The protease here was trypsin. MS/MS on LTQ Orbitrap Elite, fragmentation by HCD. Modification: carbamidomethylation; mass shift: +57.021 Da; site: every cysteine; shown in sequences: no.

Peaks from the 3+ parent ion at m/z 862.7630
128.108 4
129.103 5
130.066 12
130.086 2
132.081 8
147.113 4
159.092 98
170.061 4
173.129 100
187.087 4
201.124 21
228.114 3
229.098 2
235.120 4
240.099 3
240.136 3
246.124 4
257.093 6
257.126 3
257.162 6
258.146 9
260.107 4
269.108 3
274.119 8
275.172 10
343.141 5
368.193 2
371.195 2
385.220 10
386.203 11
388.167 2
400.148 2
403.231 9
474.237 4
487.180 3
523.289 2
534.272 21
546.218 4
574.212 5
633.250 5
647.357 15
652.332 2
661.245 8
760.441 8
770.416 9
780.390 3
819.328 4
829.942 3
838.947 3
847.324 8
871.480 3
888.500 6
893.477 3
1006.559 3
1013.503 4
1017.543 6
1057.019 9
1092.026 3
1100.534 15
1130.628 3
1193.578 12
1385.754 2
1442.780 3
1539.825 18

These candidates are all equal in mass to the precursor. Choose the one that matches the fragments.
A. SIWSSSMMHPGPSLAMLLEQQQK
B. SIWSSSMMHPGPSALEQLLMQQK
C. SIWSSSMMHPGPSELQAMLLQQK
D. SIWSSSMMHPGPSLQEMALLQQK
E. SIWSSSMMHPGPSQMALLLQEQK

Candidate B.

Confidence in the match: 0.99
What each peak is:
y1-H2O	129.10
y1-NH3	130.09
y1	147.11
immonium W	159.09
a2	173.13
b2	201.12
HP internal	235.12
WS-CO internal	246.12
QQ internal	257.13
y2-H2O	257.16
y2-NH3	258.15
MQ internal	260.11
MH internal	269.11
WS internal	274.12
y2	275.17
LEQ internal	371.20
y3-H2O	385.22
y3-NH3	386.20
MQQ internal	388.17
MMH internal	400.15
y3	403.23
b4	474.24
SMMH internal	487.18
PGPSAL internal	523.29
y4	534.27
y5	647.36
y6	760.44
y14^2	770.42
y15-H2O^2	829.94
y15^2	838.95
y7-NH3	871.48
y7	888.50
y18^2	1013.50
y8	1017.54
y19^2	1057.02
y20-NH3^2	1092.03
y20^2	1100.53
y9	1130.63
y21^2	1193.58
y12	1385.75
y13	1442.78
y14	1539.83